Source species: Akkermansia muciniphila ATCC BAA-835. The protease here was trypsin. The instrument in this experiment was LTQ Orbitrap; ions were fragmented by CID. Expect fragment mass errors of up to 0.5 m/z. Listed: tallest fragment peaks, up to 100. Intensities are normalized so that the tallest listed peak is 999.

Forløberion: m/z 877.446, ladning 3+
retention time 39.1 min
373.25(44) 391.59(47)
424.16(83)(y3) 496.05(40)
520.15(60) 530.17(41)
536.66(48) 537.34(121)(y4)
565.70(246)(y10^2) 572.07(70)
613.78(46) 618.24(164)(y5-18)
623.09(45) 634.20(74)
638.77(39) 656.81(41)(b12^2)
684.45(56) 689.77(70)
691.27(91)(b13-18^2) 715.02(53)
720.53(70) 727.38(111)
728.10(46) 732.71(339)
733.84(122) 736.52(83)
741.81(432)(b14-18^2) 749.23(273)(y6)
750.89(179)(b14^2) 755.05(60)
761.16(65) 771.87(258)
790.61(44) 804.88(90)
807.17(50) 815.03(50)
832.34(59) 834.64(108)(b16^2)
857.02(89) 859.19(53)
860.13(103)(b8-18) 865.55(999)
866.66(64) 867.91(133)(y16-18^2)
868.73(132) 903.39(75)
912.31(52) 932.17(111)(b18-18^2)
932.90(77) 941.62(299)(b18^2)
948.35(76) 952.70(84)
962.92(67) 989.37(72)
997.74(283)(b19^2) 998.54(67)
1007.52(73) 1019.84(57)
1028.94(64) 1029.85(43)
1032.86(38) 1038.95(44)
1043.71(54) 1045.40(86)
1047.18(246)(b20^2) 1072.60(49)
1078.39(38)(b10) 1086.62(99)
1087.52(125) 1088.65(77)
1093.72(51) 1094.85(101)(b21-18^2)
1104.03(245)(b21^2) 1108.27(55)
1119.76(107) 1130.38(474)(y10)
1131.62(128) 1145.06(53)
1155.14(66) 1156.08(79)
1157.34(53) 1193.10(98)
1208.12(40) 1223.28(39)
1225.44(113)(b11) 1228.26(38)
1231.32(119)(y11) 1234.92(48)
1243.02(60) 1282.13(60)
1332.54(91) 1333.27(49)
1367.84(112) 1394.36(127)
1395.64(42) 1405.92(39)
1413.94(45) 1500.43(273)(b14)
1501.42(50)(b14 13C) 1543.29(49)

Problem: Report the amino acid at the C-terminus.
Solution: It is lysine (K).

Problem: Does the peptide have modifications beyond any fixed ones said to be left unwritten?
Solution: None to report.

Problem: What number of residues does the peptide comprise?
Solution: The peptide has 24 residues.

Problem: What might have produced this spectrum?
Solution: ADGVTYDREAFSSTPANVLVLNYK [very strong]